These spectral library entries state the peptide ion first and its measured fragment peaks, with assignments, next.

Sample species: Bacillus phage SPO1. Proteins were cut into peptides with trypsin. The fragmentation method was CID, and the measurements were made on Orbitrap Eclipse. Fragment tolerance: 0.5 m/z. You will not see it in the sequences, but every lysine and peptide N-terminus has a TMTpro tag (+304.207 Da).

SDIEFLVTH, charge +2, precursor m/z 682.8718
239.01	15	?
257.01	21	y2
355.97	6	y3
374.86	3	?
448.52	15	?
451.15	18	?
452.03	7	?
469.11	6	y4
494.60	11	?
505.22	30	?
507.04	20	b2
507.93	4	b2 iso1
530.64	7	?
554.44	7	?
564.06	7	?
580.10	5	?
605.12	27	?
609.85	10	?
612.37	3	?
616.14	6	y5
616.67	5	?
618.98	3	?
619.99	6	b3
626.61	5	?
633.04	6	?
635.44	6	?
641.67	4	?
647.27	5	?
650.93	5	?
651.77	5	?
659.60	7	?
660.36	5	?
661.56	6	?
664.76	25	?
668.19	5	?
669.05	4	?
673.52	21	parent-H2O^2
726.04	4	?
741.15	4	?
749.04	37	b4
750.04	6	b4 iso1
759.40	5	?
798.11	25	?
856.82	3	?
858.07	23	y7
876.59	10	?
896.10	41	b5
897.22	7	b5 iso1
974.57	4	?
988.15	5	?
1009.19	53	b6
1010.39	9	?
1060.32	6	?
1108.57	100	b7
1165.36	5	?
1191.31	12	b8-H2O
1191.95	7	?
1192.59	5	?
1204.22	4	?
1205.17	4	?
1206.01	4	?
1208.30	5	?
1209.33	47	b8
1210.40	19	b8 iso1
Probability: 99%

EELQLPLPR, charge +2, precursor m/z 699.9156
255.01	13	?
272.07	8	y2
384.91	4	y3
402.76	6	?
434.09	27	b1
450.91	5	?
465.01	7	y4-NH3
482.11	22	y4
534.87	4	?
538.07	3	?
563.03	31	b2
564.07	9	b2 iso1
587.00	15	?
595.12	26	y5
596.07	11	y5 iso1
648.26	4	a3
649.07	6	?
655.14	4	?
659.11	5	b3-NH3
661.04	6	?
663.80	4	?
671.56	5	?
676.16	10	b3
677.05	5	b3 iso1
677.90	7	?
678.61	9	?
679.44	4	?
683.85	3	?
690.34	5	?
690.94	10	parent-H2O^2
722.97	9	?
734.35	14	?
776.12	8	?
776.78	4	?
804.16	31	b4
805.20	7	b4 iso1
836.28	43	y7
888.88	5	?
917.23	50	b5
918.45	5	?
965.16	25	y8
966.54	5	?
1014.06	5	?
1127.31	24	b7
1128.23	11	b7 iso1
1166.35	4	?
1169.52	21	?
1170.47	5	?
1220.21	8	?
1221.30	4	?
1224.32	4	b8
1225.02	4	?
1226.42	6	?
1237.13	21	?
1238.27	74	?
1239.20	53	?
1240.18	36	?
1241.34	56	?
1242.28	59	?
1243.32	100	?
1244.56	79	?
1267.15	4	?
1268.20	6	?
1272.31	5	?
Probability: 99%

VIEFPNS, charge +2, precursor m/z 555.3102
212.08	6	?
299.06	5	?
299.99	6	y3-NH3
317.07	63	y3
317.74	3	?
318.10	3	?
396.98	4	?
404.11	2	?
445.73	10	?
451.20	2	?
463.93	11	y4
464.87	2	y4 iso1
484.97	1	?
496.91	2	?
500.67	2	?
502.67	17	?
517.03	4	b2
526.62	1	?
537.21	2	?
546.33	68	parent-H2O^2
547.94	1	?
565.31	1	?
590.15	1	?
593.05	2	y5
646.13	16	b3
715.14	1	?
717.53	2	?
783.10	2	?
791.94	1	?
792.45	2	?
793.18	100	b4
794.29	11	b4 iso1
794.94	1	?
806.13	1	?
Probability: 95%

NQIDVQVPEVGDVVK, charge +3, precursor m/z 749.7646
326.09	3	?
382.90	2	?
437.65	7	?
450.07	2	?
451.07	54	y1
452.21	13	y1 iso1
497.90	7	?
501.76	4	?
542.04	3	?
549.19	2	?
549.69	7	?
550.23	59	y2
551.22	32	?
564.45	3	?
569.06	4	?
573.71	25	y8^2
591.56	6	?
596.92	17	?
597.96	2	?
623.13	4	?
648.23	3	?
649.25	4	y3
655.99	3	?
676.66	2	?
696.16	9	?
696.88	2	?
705.75	27	?
707.40	3	?
712.67	8	?
713.83	35	b10^2
722.43	3	?
722.97	5	?
724.26	3	?
727.40	3	?
728.55	68	?
729.48	4	?
730.47	3	?
735.34	2	?
763.36	3	?
764.35	6	y4
768.29	3	?
775.04	3	?
799.63	2	?
800.26	2	?
821.14	15	y5
822.16	4	y5 iso1
826.80	2	?
830.69	2	?
835.45	3	?
849.34	82	b13^2
850.57	3	?
873.99	11	?
875.37	2	?
898.96	100	b14^2
940.36	13	?
941.07	5	?
941.66	2	?
1002.16	4	?
1046.05	2	?
1101.43	57	b7
1102.73	6	?
1146.35	14	y8
1147.49	3	y8 iso1
1251.29	3	?
Probability: 99%